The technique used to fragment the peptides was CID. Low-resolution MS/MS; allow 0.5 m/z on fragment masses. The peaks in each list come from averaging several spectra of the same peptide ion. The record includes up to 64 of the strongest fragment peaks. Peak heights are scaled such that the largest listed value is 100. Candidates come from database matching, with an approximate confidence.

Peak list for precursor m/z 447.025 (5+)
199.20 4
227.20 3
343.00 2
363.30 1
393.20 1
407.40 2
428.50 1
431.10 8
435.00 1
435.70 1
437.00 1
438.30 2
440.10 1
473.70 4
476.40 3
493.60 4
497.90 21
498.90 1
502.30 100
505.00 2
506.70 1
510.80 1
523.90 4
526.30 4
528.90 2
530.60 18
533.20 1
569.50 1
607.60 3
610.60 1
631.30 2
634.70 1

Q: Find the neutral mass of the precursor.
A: First m/z − 1.00728, then × 5: 2230.089 Da.

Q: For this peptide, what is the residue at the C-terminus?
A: Arginine, i.e. R.

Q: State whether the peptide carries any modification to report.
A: No reportable modification.

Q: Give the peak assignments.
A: 199.20: a2 | 227.20: b2 | 438.30: b8^2+ | 476.40: y4 | 497.90: b9-H2O^2+ | 523.90: y14^3+ | 526.30: b5 | 528.90: y10^2+

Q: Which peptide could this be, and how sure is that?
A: LLNANHPDHYGEGLSHLTSR (0.99)

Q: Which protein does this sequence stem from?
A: Probable phosphatase C1687.21 (SPAC1687.21, O94461), residues 99 to 118.

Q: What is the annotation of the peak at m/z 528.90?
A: The peak at m/z 528.90 comes from y10^2+, that is, the last 10 residues (GEGLSHLTSR), charge 2+.

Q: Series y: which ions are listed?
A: y4, y10 and y14.